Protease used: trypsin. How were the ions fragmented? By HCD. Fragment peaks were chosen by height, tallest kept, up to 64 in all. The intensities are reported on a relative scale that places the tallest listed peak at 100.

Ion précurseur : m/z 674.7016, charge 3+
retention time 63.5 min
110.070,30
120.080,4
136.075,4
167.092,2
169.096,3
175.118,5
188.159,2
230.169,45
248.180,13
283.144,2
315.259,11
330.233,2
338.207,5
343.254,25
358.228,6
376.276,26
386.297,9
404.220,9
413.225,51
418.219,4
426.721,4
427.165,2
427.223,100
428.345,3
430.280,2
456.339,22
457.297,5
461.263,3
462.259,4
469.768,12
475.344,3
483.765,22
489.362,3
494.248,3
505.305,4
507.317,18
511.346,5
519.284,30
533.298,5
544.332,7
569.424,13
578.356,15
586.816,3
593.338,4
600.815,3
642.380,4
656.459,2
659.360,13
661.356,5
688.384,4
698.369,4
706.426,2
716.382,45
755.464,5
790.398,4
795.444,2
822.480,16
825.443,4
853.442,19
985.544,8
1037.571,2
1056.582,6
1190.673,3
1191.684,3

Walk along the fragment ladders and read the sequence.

The precursor ion at m/z 674.7016 carries charge 3+, so its neutral mass is 2021.083 Da.

Reading the y ions from the C-terminus, with water plus a proton (19.018) as the start:
y1 376.276: +357.258 = K(+229.16)
y2 507.317: +131.041 = M
y3 578.356: +71.039 = A
y5 822.480: +244.124 = a mass that would fit F + P, or L/I + M
y6 985.544: +163.064 = Y
y7 1056.582: +71.038 = A
What is left from the last y ion to MH+: 965.51 = an unassigned stretch

Here is the b series, read from the N-terminus and starting from a proton (1.007):
b1 358.228: +357.221 = Q with the terminal +229.16
b2 457.297: +99.069 = V
b3 544.332: +87.035 = S
b4 659.360: +115.028 = a gap consistent with D
b5 716.382: +57.022 = G
b6 853.442: +137.060 = H
b8 1037.571: +184.129 = a mass that would fit A + L/I

Across the two ladders, b 853.442 to the complement of y 1056.582: 113.07 = L/I

From these steps alone: [+229.1629]-QVS<gap 115.028>GHLAY<gap 244.124>AMK[+229.1629]. Each L may be isoleucine.

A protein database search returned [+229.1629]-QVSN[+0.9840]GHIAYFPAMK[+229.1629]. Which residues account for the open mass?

N[+0.9840] accounts for the 115.028 gap (calc. 115.027).
FP accounts for the 244.124 gap (calc. 244.121).
The peptide's calculated mass is 2021.081 Da.

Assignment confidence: high
Ions assigned: 376.276 = y1, 507.317 = y2, 578.356 = y3, 338.207 = y4++, 822.480 = y5, 985.544 = y6, 1056.582 = y7, 358.228 = b1, 457.297 = b2, 544.332 = b3, 659.360 = b4, 716.382 = b5, 853.442 = b6, 427.223 = b6++, 483.765 = b7++, 1037.571 = b8, 519.284 = b8++, 600.815 = b9++, 698.369 = b5-H2O, 418.219 = b6-H2O++, 330.233 = a1, 688.384 = a5, 825.443 = a6, 169.096 = int. PA, 110.070 = immonium H, 120.080 = immonium F, 136.075 = immonium Y, 230.169 = intact tag